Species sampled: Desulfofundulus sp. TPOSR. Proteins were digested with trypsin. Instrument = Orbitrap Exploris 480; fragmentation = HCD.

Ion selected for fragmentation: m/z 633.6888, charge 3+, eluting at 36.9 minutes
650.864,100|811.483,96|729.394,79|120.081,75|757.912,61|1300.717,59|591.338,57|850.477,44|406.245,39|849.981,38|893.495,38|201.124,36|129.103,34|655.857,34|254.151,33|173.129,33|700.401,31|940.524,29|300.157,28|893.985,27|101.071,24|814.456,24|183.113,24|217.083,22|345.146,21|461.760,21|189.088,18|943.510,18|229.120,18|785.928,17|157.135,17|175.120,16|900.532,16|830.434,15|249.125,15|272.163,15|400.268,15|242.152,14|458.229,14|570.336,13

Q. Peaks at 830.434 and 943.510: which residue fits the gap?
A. The gap equals 113.076 and corresponds to leucine or isoleucine (L/I), which has a residue mass of 113.084.

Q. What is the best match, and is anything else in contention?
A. LSAIDVPFLLNRFHEK (confident, 99%)

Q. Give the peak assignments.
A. 830.43 = y6, 943.51 = y7 +L, 1300.72 = y10 +PFL, 650.86 = y10²⁺, 700.40 = y11²⁺ +V, 757.91 = y12²⁺ +D, 814.46 = y13²⁺ +I, 849.98 = y14²⁺ +A, 893.50 = y15²⁺ +S, 201.12 = b2 +LS, 272.16 = b3 +A, 129.10 = y1-H2O, 183.11 = b2-H2O, 254.15 = b3-H2O, 173.13 = a2, 229.12 = int. ID, 300.16 = int. AID, 120.08 = imm. F, 850.48 = y14²⁺ 13C
Apparently also in the isolation window: SEQINFDQIFEGAIEPGKEPKR (4+, m/z 633.82): 175.12 = y1, 217.08 = b2, 400.27 = y3, 458.23 = b4, 811.48 = y7, 940.52 = y8